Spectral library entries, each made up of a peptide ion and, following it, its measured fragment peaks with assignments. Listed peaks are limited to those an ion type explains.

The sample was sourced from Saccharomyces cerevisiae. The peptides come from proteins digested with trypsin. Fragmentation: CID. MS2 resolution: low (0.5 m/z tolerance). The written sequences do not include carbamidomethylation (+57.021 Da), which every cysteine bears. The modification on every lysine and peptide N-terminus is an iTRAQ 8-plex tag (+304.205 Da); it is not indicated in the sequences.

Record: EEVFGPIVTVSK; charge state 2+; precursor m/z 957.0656
434.18: 35 = b1
451.16: 26 = y1
535.24: 8 = a2
538.29: 59 = y2
563.21: 49 = b2
634.36: 14 = a3
637.21: 31 = y3
662.30: 100 = b3
738.42: 79 = y4
809.33: 81 = b4
810.32: 8 = b4 13C
837.34: 32 = y5
948.31: 12 = precursor-H2O++
1047.59: 55 = y7
1048.51: 14 = y7 13C
1076.52: 33 = b7
1104.60: 95 = y8
1105.70: 9 = y8 13C
1175.71: 69 = b8
1251.67: 99 = y9
1252.65: 13 = y9 13C
1258.54: 14 = b9-H2O
1276.73: 29 = b9
1350.87: 19 = y10
1357.72: 34 = b10-H2O
1375.56: 15 = b10
1462.73: 27 = b11
1479.65: 29 = y11
Confidence in the match: 0.99

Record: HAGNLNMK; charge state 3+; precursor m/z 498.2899
342.72: 54 = b4++
399.20: 55 = b5++
442.21: 21 = b1
451.22: 43 = y1
452.26: 4 = y1 13C
456.23: 100 = b6++
492.47: 77 = precursor-H2O+++
513.21: 4 = b2
521.77: 47 = b7++
570.19: 4 = b3
582.27: 36 = y2
583.24: 6 = y2 13C
679.29: 4 = y3-NH3
684.19: 6 = b4
696.29: 35 = y3
697.40: 8 = y3 13C
Confidence in the match: 0.99

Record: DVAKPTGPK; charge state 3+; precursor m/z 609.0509
402.17: 3 = y5++
420.16: 20 = b1
451.21: 18 = y1
452.12: 3 = y1 13C
511.82: 100 = b4++
519.27: 6 = b2
548.27: 12 = y2
549.33: 2 = y2 13C
587.31: 5 = y3-H2O
590.17: 8 = b3
618.34: 7 = y6++
639.39: 14 = b7++
653.96: 7 = y7++
687.63: 23 = b8++
703.47: 32 = y8++
706.24: 3 = y4
803.37: 52 = y5
804.40: 11 = y5 13C
1022.52: 4 = b4
Confidence in the match: 0.99

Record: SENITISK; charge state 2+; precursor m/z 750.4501
451.31: 29 = y1
521.19: 29 = b2
538.23: 100 = y2
635.09: 45 = b3
651.25: 31 = y3
741.46: 23 = precursor-H2O++
849.24: 51 = b5
865.50: 22 = y5
944.36: 31 = b6-H2O
945.20: 14 = b6-H2O 13C
962.33: 37 = b6
963.35: 29 = b6 13C
979.66: 32 = y6
1049.57: 19 = b7
Confidence in the match: 0.95

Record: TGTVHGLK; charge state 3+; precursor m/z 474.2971
379.76: 61 = y4++
400.68: 70 = b5++
429.24: 91 = y5++ or b6++
451.20: 49 = y1
452.29: 4 = y1 13C
468.22: 28 = precursor-H2O+++
485.81: 20 = b7++
564.24: 33 = y2 or b3
621.46: 100 = y3
645.18: 9 = b4-H2O
646.11: 3 = b4-H2O 13C
663.45: 78 = b4
758.36: 3 = y4
Confidence in the match: 0.99

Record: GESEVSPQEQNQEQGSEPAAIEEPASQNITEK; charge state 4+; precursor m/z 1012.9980
451.23: 38 = y1
681.32: 65 = y3
682.38: 15 = y3 13C
711.03: 15 = y10++
775.34: 17 = y11++
794.51: 10 = y4
806.35: 78 = b5
807.40: 20 = b5 13C
832.06: 10 = y12++
867.56: 9 = y13++
893.35: 67 = b6
894.50: 22 = b6 13C
908.34: 15 = y5
951.64: 100 = y15++
1074.53: 26 = b17++
1088.38: 57 = y18++
1118.38: 24 = b8
1119.43: 8 = b8 13C
1123.59: 26 = y7
1124.50: 11 = y7 13C
1152.20: 20 = y19++
1158.57: 10 = b19++
1193.98: 11 = b20++
1194.74: 13 = y8
1216.62: 13 = y20++
1247.69: 9 = b9
1250.84: 18 = b21++
1291.77: 30 = y9
1292.83: 8 = y9 13C
1315.03: 8 = b22++
1375.68: 11 = b10
1379.80: 12 = b23++
Confidence in the match: 0.99